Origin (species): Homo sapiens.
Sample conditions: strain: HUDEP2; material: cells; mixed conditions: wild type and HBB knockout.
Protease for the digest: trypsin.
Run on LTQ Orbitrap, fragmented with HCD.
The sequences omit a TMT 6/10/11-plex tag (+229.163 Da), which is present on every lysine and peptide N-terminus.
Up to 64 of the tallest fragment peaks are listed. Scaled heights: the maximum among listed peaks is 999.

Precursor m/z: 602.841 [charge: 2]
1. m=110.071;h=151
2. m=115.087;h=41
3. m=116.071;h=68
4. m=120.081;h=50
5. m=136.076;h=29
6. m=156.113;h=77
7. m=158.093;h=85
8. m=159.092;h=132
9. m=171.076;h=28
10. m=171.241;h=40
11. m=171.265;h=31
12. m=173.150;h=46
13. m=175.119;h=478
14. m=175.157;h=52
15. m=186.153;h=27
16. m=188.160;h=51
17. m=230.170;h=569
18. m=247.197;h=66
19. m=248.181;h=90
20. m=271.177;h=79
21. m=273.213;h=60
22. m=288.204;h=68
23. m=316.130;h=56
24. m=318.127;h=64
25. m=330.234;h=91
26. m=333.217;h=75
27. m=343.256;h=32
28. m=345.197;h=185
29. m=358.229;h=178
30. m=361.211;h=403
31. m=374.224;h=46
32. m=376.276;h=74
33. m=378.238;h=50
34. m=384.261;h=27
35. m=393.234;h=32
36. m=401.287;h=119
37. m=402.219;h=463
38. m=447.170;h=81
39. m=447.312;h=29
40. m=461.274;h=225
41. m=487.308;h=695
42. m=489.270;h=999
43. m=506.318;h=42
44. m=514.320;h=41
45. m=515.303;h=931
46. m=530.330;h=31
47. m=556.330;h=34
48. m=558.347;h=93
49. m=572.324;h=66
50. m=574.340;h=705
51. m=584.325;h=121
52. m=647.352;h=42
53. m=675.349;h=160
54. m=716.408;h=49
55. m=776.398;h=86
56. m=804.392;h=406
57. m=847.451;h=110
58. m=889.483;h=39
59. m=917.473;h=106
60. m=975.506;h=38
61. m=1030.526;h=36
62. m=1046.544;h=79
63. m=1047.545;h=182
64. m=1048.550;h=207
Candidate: QMWEILR (almost certain, 99%)
Theoretical neutral mass: 1203.6637 Da
Share of listed intensity explained: 42%
Cleavages seen: 6 of 6
Source protein: Pumilio homolog 3 (PUM3, Q15397)
Residues: 140-146
Protein's organism: Homo sapiens
Neutral mass: 1203.667 Da
Order not fixed by the main ion series: none
Ions assigned: {"175.119": "y1 +R", "288.204": "y2 +L", "401.287": "y3 +I", "530.330": "y4 +E", "716.408": "y5 +W", "847.451": "y6 +M", "358.229": "b1 +Q", "489.270": "b2 +M", "675.349": "b3 +W", "804.392": "b4 +E", "917.473": "b5 +I", "158.093": "y1-17", "271.177": "y2-17", "384.261": "y3-17", "330.234": "a1", "461.274": "a2", "647.352": "a3", "776.398": "a4", "889.483": "a5", "447.170": "MWE internal", "159.092": "immonium W", "230.170": "tag ion"}